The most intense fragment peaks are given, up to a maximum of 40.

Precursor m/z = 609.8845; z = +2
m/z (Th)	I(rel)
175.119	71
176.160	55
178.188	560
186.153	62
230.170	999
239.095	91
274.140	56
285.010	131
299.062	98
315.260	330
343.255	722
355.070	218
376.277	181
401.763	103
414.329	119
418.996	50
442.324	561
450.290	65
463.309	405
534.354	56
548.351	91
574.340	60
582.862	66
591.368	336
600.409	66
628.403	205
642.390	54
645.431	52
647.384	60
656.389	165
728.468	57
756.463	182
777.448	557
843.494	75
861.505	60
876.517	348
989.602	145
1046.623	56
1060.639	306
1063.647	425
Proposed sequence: (tmt)-LVWGASK(tmt)
Chance of being right: 99%
Mods: a TMT 6/10/11-plex tag on the N-terminus and a TMT 6/10/11-plex tag on K7 | Precursor mass error: +0.5 ppm | Cleavages seen: 5 of 6 | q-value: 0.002 | From protein: Elongation factor 1-delta (EEF1D, P29692) | Residues: 226-232 | Protein's organism: Homo sapiens | Observed mass: 1217.754 Da
Ion assignments:
ion	m/z
tag ion	230.17
b1+	343.26
b2+	442.32
y5+	777.45
y2+	463.31
y6+	876.52
y4+	591.37
a1+	315.26
b3+	628.40
b5+	756.46
y1+	376.28
a2+	414.33
b6+	843.49
a3+	600.41
y4-NH3+	574.34
a5+	728.47

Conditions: The sample was taken from Homo sapiens. Micro-dissected arteriolar rings lysed in urea/thiourea/CHAPS buffer, FASP tryptic digestion, TMT 10-plex labelling, pooled, high-pH reverse-phase offline fractionation, low-pH nano-LC-MS/MS with data-dependent top-15 HCD on Orbitrap. The proteins were cleaved with trypsin. MS instrument: Q Exactive | fragmentation: HCD.